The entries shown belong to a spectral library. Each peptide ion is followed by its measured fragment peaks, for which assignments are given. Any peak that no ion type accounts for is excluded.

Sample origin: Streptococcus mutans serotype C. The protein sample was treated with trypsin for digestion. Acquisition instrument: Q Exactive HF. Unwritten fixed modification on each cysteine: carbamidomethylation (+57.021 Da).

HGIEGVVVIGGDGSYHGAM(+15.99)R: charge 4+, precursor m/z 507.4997
-----
Mz 175.119 Int 13.3 y(1)+
Mz 195.087 Int 10.3 b(2)+
Mz 308.170 Int 12.2 b(3)+
Mz 386.215 Int 41.4 y(4)-CH4SO+
Mz 447.697 Int 30.4 y(8)++
Mz 450.214 Int 18.3 y(4)+
Mz 494.237 Int 17.4 b(5)+
Mz 523.275 Int 31.5 y(5)-CH4SO+
Mz 562.231 Int 32.2 y(11)++
Mz 565.307 Int 32.9 a(6)+
Mz 587.266 Int 18.7 y(5)+
Mz 593.306 Int 86.9 b(6)+
Mz 686.333 Int 16.8 y(6)-CH4SO+
Mz 692.372 Int 100.0 b(7)+
Mz 750.338 Int 12.3 y(6)+
Mz 791.443 Int 31.4 b(8)+
-----
Assignment confidence: secure, 99%